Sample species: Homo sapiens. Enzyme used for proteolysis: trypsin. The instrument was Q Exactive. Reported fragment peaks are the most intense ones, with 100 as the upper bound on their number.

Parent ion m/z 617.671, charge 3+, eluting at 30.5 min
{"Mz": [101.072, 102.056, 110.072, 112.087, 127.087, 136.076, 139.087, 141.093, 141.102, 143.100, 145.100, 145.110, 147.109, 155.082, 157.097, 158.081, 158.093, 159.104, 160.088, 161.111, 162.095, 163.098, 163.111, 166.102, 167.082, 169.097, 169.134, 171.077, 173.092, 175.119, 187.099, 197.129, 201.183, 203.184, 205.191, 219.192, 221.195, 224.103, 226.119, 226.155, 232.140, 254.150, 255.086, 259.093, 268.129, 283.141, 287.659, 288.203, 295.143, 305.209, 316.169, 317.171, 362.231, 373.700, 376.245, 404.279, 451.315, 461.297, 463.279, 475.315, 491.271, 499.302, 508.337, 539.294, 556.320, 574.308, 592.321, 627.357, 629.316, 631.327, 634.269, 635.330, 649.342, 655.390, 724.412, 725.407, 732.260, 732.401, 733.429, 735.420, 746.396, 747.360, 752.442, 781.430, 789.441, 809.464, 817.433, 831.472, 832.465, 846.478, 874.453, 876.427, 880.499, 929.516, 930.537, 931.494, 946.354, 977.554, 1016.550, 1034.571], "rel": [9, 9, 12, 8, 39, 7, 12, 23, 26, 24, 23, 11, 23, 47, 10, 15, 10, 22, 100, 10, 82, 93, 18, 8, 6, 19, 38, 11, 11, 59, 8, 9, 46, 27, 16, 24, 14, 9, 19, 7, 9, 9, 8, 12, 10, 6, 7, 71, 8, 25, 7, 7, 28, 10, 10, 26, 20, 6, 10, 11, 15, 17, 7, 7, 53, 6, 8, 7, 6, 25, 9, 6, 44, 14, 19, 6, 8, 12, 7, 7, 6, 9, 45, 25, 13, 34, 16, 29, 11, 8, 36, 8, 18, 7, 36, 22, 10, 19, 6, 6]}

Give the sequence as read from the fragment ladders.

A precursor at m/z 617.671 with charge 3+ means a neutral mass of 1849.991 Da.

y ions: C-terminus first, starting mass water plus a proton (19.018):
y1 175.119: +156.101 = R
y 499.302: +324.183 = a stretch of undetermined residues
y 556.320: +57.018 = G
y 655.390: +99.070 = V
y 752.442: +97.052 = P
y 809.464: +57.022 = G
y 880.499: +71.035 = A
y 977.554: +97.055 = P
y 1034.571: +57.017 = G
Taking the last y ion from MH+ leaves 816.43 = a stretch of undetermined residues

b series (read from the N-terminus; start 1.007, a proton):
b1 362.231: +361.224 = G with the terminal +304.21
b2 491.271: +129.040 = E
b3 592.321: +101.050 = T
b4 649.342: +57.021 = G
b5 746.396: +97.054 = P
b6 817.433: +71.037 = A
b7 874.453: +57.020 = G

Sequence with mass gaps: (itraq8)-GETGPAGPAGPVG(324.183 Da)R.

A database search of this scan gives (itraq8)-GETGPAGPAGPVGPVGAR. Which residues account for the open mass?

Gap 324.183 -> PVGA (324.180)
Whole peptide: calculated 1849.995 Da, measured 1849.991.

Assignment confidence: 99%
Identified fragments: 175.119 y1, 499.302 y5, 556.320 y6, 655.390 y7, 752.442 y8, 809.464 y9, 880.499 y10, 977.554 y11, 1034.571 y12, 362.231 b1, 491.271 b2, 592.321 b3, 649.342 b4, 746.396 b5, 817.433 b6, 874.453 b7, 158.093 y1-NH3, 539.294 y6-NH3, 735.420 y8-NH3, 574.308 b3-H2O, 631.327 b4-H2O, 463.279 a2, 789.441 a6, 226.119 internal GPA, 254.150 internal GPV, 283.141 internal GPAG, 102.056 immonium E, 112.087 immonium R-NH3